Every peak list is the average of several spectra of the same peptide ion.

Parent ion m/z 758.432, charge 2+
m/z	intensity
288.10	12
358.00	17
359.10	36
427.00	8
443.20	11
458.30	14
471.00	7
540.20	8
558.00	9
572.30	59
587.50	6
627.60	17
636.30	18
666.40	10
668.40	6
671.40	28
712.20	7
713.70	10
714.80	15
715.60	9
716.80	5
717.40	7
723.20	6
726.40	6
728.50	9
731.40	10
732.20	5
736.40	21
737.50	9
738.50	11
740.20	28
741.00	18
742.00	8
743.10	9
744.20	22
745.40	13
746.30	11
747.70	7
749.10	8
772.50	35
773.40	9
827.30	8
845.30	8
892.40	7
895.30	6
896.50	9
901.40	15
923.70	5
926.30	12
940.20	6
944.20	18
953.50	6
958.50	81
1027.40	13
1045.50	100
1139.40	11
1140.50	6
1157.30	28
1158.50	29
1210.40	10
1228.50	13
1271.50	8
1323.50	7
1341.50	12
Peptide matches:
1. LMLLSGETVNVAIR - 99%
Theoretical neutral mass: 1514.8490 Da | Bond coverage: 12 of 13 | Source protein: HTH-type transcriptional repressor AllR (allR, P0ACN4) | Order not fixed by the main ion series: L1-M2
Interpreted peaks: 288.10 y2; 358.00 b3; 359.10 y3; 443.20 a4; 458.30 y4; 540.20 b5-H2O; 558.00 b5; 572.30 y5; 636.30 y12^2; 671.40 y6; 726.40 b7-H2O; 744.20 b7; 772.50 y7; 773.40 y7 13C; 827.30 b8-H2O; 845.30 b8; 901.40 y8; 926.30 b9-H2O; 944.20 b9; 958.50 y9; 1027.40 y10-H2O; 1045.50 y10; 1139.40 b11-H2O; 1158.50 y11; 1210.40 b12-H2O; 1228.50 b12; 1271.50 y12; 1323.50 b13-H2O; 1341.50 b13

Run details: The sample was obtained from Escherichia coli. Fragmentation mode: CID. Fragment masses are of low resolution, good to about 0.5 m/z.